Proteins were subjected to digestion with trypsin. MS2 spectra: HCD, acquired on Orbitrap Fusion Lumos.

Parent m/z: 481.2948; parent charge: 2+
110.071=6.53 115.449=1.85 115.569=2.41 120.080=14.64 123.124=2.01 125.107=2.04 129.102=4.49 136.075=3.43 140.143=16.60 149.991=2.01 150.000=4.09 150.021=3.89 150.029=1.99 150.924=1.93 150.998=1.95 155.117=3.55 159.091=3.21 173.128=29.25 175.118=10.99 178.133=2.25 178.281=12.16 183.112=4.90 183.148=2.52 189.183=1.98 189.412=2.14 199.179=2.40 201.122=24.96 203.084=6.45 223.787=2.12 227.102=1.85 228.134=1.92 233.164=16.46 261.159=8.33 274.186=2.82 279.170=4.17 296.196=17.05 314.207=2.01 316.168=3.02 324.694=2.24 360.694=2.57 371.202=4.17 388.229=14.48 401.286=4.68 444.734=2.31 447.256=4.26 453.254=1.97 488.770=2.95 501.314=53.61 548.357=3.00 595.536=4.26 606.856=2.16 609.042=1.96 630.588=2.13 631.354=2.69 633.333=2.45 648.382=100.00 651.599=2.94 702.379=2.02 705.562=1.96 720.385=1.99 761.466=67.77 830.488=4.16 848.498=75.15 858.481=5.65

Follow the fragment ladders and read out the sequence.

The precursor ion (m/z 481.2948, charge 2+) has a neutral mass of 960.575 Da.

The y series is read from the C-terminus and starts from water plus a proton (19.018):
y1 175.118: +156.100 = R
y2 274.186: +99.068 = V
y3 388.229: +114.043 = N
y4 501.314: +113.085 = L/I
y5 648.382: +147.068 = F
y6 761.466: +113.084 = L/I
y7 848.498: +87.032 = S
The last y ion falls 113.08 short of MH+, which corresponds to L/I

b-ion ladder, read starting at the N-terminus, from a single proton (1.007):
b2 201.122: +200.115 = maybe L/I + S, or T + V; order not shown
b3 314.207: +113.085 = L/I

The matched peptide reads LSLFLNVR and has a calculated mass of 960.576 Da. Telling L from I takes more than these masses.

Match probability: 99%
Fragment ions:
120.080 → imm(F)
173.128 → a2
175.118 → y1
183.112 → b2-H2O
201.122 → b2
228.134 → int LN
233.164 → int LF-CO
261.159 → int LF
274.186 → y2
296.196 → b3-H2O
314.207 → b3
324.694 → y5 2+
371.202 → y3-NH3
388.229 → y3
501.314 → y4
631.354 → y5-NH3
648.382 → y5
761.466 → y6
830.488 → y7-H2O
848.498 → y7